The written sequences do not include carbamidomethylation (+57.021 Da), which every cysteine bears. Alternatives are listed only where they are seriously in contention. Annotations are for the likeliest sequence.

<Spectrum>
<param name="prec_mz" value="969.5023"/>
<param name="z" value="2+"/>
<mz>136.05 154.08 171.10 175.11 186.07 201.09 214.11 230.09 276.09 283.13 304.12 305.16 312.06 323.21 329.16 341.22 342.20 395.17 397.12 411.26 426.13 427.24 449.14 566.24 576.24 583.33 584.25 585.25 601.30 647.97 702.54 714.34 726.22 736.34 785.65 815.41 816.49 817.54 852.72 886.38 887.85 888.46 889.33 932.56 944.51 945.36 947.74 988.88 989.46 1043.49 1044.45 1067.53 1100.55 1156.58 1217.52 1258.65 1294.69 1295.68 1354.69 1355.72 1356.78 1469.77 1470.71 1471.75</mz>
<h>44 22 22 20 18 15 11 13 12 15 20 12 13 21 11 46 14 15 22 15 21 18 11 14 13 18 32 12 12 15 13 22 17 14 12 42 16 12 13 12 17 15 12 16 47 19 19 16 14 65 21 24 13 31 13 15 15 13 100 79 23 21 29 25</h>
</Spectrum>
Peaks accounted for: immonium Y at 136.05, y_1 at 175.11, b_3-H2O at 304.12, b_5-H2O at 566.24, y_5-H2O at 583.33, b_5 at 584.25, b_5 iso1 at 585.25, y_5 at 601.30, y_6 at 714.34, y_7 at 815.41, y_7 iso1 at 816.49, y_8 at 944.51, y_8 iso1 at 945.36, y_9 at 1043.49, y_9 iso1 at 1044.45, y_10 at 1156.58, y_12 at 1354.69, y_12 iso1 at 1355.72, y_13 at 1469.77
Peptide: GTYFDPTLVETLNNVVR
Estimated confidence: high
Competing matches: -
Modifications: none
Calculated mass: 1936.9894 Da
Mass error: +0.3 ppm
Taxon: Trichodesmium erythraeum
Stretches of unproven order: G1-F4, P6-T7, N13-V16

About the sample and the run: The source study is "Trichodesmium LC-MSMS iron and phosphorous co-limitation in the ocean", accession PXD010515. Organism: Trichodesmium erythraeum IMS101. Experimental condition: strain: IMS101. The proteins were cleaved with trypsin. Spectra were acquired on Orbitrap Fusion. Low-resolution MS/MS; allow 0.5 m/z on fragment masses.